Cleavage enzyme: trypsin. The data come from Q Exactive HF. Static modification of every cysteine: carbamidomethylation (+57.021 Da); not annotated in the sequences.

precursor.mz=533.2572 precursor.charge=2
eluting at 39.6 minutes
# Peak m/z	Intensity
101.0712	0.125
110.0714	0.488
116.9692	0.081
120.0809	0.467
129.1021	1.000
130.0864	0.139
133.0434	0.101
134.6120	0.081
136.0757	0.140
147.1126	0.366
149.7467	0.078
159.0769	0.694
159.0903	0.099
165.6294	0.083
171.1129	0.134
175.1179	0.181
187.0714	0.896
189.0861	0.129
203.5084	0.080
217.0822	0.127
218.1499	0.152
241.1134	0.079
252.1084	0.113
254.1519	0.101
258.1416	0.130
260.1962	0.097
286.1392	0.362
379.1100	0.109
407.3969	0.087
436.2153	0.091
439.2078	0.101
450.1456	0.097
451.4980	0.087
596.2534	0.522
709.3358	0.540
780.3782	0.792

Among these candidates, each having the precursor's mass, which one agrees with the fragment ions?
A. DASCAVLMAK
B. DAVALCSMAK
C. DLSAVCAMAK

Which one? B, DAVALCSMAK. Matched b and y fragment ions: 3 for A, 7 for B and 2 for C.

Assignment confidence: 99%
Labelled peaks: y1-H2O = 129.1021; b2 = 187.0714; y7 = 780.3782; a2 = 159.0769; y6 = 709.3358; y5 = 596.2534; y1 = 147.1126; b3 = 286.1392; y2 = 218.1499; y1-NH3 = 130.0864; internal-AV = 171.1129; a3 = 258.1416; internal-CSM = 379.1100; immonium C(cam) = 133.0434; internal-CSMA = 450.1456